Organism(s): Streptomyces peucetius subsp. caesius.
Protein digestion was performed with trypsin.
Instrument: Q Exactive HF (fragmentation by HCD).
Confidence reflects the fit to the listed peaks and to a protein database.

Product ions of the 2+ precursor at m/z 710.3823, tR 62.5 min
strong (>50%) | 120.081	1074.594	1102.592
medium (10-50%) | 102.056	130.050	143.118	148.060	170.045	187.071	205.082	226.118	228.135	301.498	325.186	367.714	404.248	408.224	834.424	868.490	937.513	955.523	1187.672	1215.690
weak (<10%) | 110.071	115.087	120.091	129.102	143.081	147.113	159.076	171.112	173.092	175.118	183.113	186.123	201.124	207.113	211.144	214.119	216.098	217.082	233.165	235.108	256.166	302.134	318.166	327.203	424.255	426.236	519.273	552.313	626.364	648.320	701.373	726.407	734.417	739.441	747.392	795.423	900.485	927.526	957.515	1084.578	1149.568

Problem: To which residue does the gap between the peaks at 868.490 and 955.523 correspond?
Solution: Taking the difference yields 87.033, in agreement with serine (S), residue mass 87.032.

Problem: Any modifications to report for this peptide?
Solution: The answer is no.

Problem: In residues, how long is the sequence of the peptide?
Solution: Peptide length = 13 residues.

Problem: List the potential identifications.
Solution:
1. AAIVRDLESFIGE (confidence 99%)

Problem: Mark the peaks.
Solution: 102.056 -> imm(E), 115.087 -> a2, 120.081 -> imm(F), 130.050 -> y1-H2O, 143.081 -> b2, 143.118 -> internal-IG-CO, 148.060 -> y1, 171.112 -> internal-IG, 187.071 -> y2-H2O, 205.082 -> y2, 207.113 -> internal-SF-CO, 217.082 -> internal-ES, 235.108 -> internal-SF, 256.166 -> b3, 318.166 -> y3, 426.236 -> b8-NH3²⁺, 626.364 -> b6, 701.373 -> precursor-H2O²⁺, 739.441 -> b7, 868.490 -> b8, 927.526 -> a9, 937.513 -> b9-H2O, 955.523 -> b9, 1074.594 -> a10, 1084.578 -> b10-H2O, 1102.592 -> b10

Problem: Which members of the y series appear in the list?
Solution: y1, y2 and y3.

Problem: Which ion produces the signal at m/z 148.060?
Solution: The peak at m/z 148.060 belongs to y1, i.e. the last residue (E), charge 1+.